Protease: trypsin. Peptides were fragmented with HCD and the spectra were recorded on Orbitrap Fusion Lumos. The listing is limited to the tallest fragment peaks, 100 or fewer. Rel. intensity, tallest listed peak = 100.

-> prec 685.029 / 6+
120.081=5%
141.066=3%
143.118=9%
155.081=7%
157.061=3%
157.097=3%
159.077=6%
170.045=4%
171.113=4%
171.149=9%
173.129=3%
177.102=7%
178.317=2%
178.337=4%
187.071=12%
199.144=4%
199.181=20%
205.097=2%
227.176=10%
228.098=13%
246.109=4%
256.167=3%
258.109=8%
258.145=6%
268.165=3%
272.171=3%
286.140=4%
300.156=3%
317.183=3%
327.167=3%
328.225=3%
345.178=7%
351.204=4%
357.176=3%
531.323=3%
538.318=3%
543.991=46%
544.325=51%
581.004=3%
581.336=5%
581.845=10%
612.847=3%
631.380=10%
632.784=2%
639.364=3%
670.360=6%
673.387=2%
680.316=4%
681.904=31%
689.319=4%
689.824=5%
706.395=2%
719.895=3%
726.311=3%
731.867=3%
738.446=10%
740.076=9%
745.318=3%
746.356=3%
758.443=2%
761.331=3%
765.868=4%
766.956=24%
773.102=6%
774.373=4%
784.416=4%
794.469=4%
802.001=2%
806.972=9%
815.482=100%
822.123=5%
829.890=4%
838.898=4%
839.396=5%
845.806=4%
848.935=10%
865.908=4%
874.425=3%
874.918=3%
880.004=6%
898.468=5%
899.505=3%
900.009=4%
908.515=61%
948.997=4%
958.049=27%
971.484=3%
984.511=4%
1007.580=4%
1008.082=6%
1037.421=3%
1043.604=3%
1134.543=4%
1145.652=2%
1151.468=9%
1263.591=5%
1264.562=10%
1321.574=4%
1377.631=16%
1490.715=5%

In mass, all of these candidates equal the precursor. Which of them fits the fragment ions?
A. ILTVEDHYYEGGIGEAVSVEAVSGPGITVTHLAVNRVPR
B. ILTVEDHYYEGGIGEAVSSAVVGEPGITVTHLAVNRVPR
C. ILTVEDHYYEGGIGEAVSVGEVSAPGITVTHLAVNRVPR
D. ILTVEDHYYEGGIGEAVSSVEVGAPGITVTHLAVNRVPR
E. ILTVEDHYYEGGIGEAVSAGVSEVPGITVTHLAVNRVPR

The answer is B.

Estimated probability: 99%
Peak labels: SA-H2O internal = 141.066, GI-CO internal = 143.118, PG internal = 155.081, VG internal = 157.097, SA internal = 159.077, GI internal = 171.113, VV-CO internal = 171.149, EG internal = 187.071, VV internal = 199.144, a(2) = 199.181, b(2) = 227.176, SSA-H2O internal = 228.098, SSA internal = 246.109, VVG internal = 256.167, GEA internal = 258.109, AVS internal = 258.145, PGI internal = 268.165, y(2) = 272.171, VGE internal = 286.140, IGE internal = 300.156, b(3) = 328.225, AVSS internal = 345.178, EGGI internal = 357.176, y(9)++ = 531.323, y(15)+++ = 543.991, y(15)+++ iso1 = 544.325, y(10)++ = 581.845, y(11)++ = 631.380, y(12)-NH3++ = 673.387, b(12)-H2O++ = 680.316, y(12)++ = 681.904, b(12)++ = 689.319, b(12)++ iso1 = 689.824, y(13)++ = 738.446, y(14)-NH3++ = 758.443, y(14)++ = 766.956, b(14)++ = 774.373, y(7)-NH3 = 794.469, y(15)-NH3++ = 806.972, y(15)++ = 815.482, b(15)-H2O++ = 829.890, b(15)++ = 838.898, b(15)++ iso1 = 839.396, y(16)++ = 880.004, y(17)-H2O++ = 899.505, y(17)-NH3++ = 900.009, y(17)++ = 908.515, y(18)++ = 958.049, b(8) = 971.484, y(19)++ = 1007.580, y(19)++ iso1 = 1008.082, b(9) = 1134.543, y(10)-NH3 = 1145.652, b(10) = 1263.591, b(12) = 1377.631, b(13) = 1490.715